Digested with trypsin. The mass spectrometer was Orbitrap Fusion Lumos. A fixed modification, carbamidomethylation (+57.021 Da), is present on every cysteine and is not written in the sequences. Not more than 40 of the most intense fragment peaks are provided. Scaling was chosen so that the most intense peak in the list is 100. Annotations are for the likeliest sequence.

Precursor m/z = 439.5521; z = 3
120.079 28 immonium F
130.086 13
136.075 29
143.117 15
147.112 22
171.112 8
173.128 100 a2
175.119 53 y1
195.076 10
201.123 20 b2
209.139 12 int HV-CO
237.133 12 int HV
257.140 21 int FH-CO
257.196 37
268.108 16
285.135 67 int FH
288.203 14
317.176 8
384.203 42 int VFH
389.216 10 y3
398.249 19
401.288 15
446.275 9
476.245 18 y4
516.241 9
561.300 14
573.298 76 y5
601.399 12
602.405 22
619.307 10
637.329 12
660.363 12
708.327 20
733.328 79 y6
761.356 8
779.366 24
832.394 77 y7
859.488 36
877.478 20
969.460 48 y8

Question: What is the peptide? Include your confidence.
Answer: TVFHVCPSVDR [high, 99%]

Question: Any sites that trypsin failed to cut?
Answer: The peptide contains none.

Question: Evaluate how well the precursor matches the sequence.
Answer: Calculated m/z: 439.5520; error: +0.1 ppm.

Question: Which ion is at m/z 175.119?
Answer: m/z 175.119 is due to y1, that is, the last residue (R), charge 1+.

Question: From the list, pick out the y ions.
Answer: y1, y3, y4, y5, y6, y7 and y8.